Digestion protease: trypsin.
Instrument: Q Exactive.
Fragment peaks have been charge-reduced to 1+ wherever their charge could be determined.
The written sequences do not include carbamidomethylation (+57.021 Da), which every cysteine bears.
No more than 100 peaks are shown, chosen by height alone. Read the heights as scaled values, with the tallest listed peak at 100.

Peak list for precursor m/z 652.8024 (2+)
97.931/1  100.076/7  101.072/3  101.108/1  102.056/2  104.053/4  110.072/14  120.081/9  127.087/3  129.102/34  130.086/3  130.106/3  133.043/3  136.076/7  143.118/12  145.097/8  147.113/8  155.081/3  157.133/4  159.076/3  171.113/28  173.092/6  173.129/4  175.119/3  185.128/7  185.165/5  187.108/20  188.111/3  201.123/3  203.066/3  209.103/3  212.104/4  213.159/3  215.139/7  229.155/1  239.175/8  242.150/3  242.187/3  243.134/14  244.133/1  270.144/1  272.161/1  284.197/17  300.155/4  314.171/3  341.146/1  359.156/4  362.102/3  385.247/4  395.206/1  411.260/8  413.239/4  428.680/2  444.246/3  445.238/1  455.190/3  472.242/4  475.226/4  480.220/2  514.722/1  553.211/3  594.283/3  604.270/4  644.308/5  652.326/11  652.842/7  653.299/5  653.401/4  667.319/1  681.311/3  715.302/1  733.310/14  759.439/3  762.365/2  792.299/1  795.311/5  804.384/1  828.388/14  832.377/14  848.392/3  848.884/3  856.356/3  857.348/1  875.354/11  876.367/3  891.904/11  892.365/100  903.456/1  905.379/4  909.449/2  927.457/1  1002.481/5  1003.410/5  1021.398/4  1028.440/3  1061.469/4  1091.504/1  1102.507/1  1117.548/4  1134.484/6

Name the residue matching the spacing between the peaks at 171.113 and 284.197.
Here the gap is 113.084, a match for leucine or isoleucine (L/I) with its residue mass of 113.084.

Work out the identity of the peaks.
147.113 y1, 553.211 y4, 795.311 y7, 892.365 y8, 1021.398 y9, 1134.484 y10, 171.113 b2, 284.197 b3, 413.239 b4, 129.102 y1-H2O, 130.086 y1-NH3, 143.118 a2, 385.247 a4, 314.171 int. ALE, 341.146 int. EPN, 455.190 int. PNGAD, 101.108 immonium K, 102.056 immonium E, 104.053 immonium M, 133.043 immonium C(cam), 130.106 y1-H2O+i

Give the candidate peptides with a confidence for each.
  VALEPNGADCMK	high, 99%

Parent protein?
ShKT domain-containing protein (NEMVEDRAFT_v1g196456, A7RFK7), residues 147 to 158.

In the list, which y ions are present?
y1, y4, y7, y8, y9 and y10.

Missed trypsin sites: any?
No missed cleavages.

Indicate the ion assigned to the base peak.
The peak at m/z 892.365 belongs to y8, i.e. the last 8 residues (PNGADCMK), charge 1+.